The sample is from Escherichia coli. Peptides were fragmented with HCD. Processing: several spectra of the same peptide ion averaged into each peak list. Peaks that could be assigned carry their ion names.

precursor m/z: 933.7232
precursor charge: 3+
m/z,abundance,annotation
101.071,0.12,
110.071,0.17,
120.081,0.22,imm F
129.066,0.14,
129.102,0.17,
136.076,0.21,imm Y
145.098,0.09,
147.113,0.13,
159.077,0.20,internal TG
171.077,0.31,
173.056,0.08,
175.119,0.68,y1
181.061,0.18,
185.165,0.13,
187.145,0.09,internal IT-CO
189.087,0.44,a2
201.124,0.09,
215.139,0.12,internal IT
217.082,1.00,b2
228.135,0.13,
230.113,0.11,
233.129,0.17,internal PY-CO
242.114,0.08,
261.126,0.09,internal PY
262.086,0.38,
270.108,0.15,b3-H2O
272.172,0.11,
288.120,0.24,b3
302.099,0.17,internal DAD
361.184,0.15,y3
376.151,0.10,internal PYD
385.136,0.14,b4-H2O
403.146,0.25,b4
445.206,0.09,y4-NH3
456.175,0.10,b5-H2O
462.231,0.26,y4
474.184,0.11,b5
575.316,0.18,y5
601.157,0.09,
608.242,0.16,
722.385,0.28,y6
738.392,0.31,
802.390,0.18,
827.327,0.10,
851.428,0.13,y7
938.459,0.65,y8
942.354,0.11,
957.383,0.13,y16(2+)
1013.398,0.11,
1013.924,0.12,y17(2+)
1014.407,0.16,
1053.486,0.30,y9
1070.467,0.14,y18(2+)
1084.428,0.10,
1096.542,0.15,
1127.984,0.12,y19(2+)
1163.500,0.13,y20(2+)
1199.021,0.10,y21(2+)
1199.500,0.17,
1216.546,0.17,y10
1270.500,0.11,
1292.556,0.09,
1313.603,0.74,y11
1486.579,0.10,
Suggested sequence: TDADAADLITSDC[Carbamidomethyl]DPYDSEFITGER and a sodium ion in place of a proton (+21.982 Da), position not fixed by the fragments, 99%
Organism: Escherichia coli